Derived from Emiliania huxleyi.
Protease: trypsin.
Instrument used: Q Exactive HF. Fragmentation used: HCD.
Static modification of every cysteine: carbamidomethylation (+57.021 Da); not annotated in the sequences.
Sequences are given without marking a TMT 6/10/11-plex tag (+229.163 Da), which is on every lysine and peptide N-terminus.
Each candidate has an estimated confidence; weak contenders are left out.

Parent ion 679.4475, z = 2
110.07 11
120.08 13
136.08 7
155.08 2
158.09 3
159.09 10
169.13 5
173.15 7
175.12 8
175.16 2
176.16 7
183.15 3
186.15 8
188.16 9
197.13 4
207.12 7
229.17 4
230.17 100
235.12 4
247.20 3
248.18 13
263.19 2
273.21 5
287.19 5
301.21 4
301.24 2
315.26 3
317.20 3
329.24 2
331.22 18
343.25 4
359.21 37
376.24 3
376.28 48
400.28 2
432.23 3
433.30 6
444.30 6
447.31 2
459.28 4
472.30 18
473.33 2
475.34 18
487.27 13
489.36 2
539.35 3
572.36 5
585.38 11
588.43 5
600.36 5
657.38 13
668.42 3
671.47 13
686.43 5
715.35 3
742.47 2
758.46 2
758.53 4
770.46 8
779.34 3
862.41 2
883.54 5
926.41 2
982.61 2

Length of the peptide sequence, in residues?
Its length is 8 residues.

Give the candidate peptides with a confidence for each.
EQLGLIVK (confidence 0.99)

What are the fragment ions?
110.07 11 ?
120.08 13 ?
136.08 7 ?
155.08 2 ?
158.09 3 ?
159.09 10 ?
169.13 5 ?
173.15 7 ?
175.12 8 ?
175.16 2 ?
176.16 7 ?
183.15 3 ?
186.15 8 ?
188.16 9 ?
197.13 4 ?
207.12 7 ?
229.17 4 ?
230.17 100 cleaved tag
235.12 4 ?
247.20 3 ?
248.18 13 ?
263.19 2 ?
273.21 5 ?
287.19 5 ?
301.21 4 ?
301.24 2 ?
315.26 3 ?
317.20 3 ?
329.24 2 ?
331.22 18 a1
343.25 4 ?
359.21 37 b1
376.24 3 ?
376.28 48 y1
400.28 2 ?
432.23 3 ?
433.30 6 ?
444.30 6 ?
447.31 2 ?
459.28 4 a2
472.30 18 ?
473.33 2 ?
475.34 18 y2
487.27 13 b2
489.36 2 ?
539.35 3 ?
572.36 5 a3
585.38 11 ?
588.43 5 y3
600.36 5 b3
657.38 13 b4
668.42 3 ?
671.47 13 ?
686.43 5 ?
715.35 3 ?
742.47 2 a5
758.46 2 ?
758.53 4 y5
770.46 8 b5
779.34 3 ?
862.41 2 ?
883.54 5 b6
926.41 2 ?
982.61 2 b7